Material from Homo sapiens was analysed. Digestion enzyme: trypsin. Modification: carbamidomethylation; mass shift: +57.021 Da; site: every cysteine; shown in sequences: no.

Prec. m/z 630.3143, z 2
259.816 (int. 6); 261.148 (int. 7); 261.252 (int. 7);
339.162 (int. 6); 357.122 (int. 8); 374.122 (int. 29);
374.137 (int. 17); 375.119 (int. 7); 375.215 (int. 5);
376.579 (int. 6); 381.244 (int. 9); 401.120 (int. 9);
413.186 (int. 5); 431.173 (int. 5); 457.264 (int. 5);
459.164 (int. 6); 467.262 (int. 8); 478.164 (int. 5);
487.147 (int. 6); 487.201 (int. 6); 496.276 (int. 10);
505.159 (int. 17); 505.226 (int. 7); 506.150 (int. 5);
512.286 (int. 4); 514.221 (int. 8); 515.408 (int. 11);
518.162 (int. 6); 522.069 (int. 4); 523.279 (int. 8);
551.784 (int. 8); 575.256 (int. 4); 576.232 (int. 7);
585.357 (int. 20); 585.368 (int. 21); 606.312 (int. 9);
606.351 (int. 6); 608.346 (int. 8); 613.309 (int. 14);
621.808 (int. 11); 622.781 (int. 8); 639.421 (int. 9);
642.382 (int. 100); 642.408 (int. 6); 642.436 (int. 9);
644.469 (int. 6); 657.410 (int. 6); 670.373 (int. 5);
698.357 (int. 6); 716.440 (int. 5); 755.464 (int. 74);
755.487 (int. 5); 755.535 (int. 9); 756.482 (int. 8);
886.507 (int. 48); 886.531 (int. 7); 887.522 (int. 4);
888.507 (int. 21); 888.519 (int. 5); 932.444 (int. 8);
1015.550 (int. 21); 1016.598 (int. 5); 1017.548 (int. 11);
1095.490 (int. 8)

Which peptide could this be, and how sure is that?
DEEMIGPIIDK, almost certain

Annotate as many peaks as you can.
y6 = 642.382 | y7 = 755.464 | y8 = 886.507 | b3 = 374.122 | y9 = 1015.550 | y5 = 585.357 | b4 = 505.159 | precursor-NH3(2+) = 621.808 | b10-H2O = 1095.490 | b4-H2O = 487.147

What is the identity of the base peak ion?
The annotation at m/z 642.382 is y6, which stands for the last 6 residues (GPIIDK), charge 1+.

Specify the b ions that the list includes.
b3 and b4.